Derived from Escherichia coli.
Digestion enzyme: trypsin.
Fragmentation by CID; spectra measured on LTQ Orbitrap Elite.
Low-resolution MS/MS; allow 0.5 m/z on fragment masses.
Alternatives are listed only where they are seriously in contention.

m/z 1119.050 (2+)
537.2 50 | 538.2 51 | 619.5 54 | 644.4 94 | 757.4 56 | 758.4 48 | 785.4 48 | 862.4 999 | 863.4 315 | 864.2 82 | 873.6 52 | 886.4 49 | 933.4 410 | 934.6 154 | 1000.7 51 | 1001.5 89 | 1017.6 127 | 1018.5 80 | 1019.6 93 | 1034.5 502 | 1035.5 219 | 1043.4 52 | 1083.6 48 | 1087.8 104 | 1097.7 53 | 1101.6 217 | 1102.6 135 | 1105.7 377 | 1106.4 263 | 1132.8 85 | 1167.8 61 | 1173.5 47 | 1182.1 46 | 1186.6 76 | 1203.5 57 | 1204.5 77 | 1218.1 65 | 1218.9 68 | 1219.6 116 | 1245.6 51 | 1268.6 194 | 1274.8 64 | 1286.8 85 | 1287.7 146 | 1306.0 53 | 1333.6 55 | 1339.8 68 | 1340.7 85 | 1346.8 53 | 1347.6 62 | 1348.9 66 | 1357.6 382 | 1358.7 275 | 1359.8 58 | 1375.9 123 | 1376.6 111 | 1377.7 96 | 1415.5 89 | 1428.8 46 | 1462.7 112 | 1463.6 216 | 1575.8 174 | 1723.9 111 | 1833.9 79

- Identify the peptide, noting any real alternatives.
  ADGGTLFLDELATAPMMVQEK - confident, 99%

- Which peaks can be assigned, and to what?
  {"y7": 862.4, "y9": 1034.5, "y8": 933.4, "b14-H2O": 1357.6, "y10": 1105.7, "y7 M+1": 863.4, "b14-H2O M+1": 1358.7, "y9 M+1": 1035.5, "y14": 1575.8, "y8 M+1": 934.6, "b14": 1375.9, "y13": 1462.7, "b7-H2O": 644.4, "b10": 1019.6, "b10-H2O": 1001.5, "b11": 1132.8, "b13-H2O": 1286.8, "b18": 1833.9, "y11": 1218.9, "b12": 1203.5, "b8-H2O": 757.4, "y20 2+": 1083.6}

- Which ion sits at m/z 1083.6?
  You are looking at y20 2+ at m/z 1083.6, which corresponds to the last 20 residues (DGGTLFLDELATAPMMVQEK), charge 2+.

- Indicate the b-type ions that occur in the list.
  b10, b11, b12, b14 and b18.

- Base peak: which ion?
  mz=862.4; ion=y7; description=the last 7 residues (PMMVQEK), charge 1+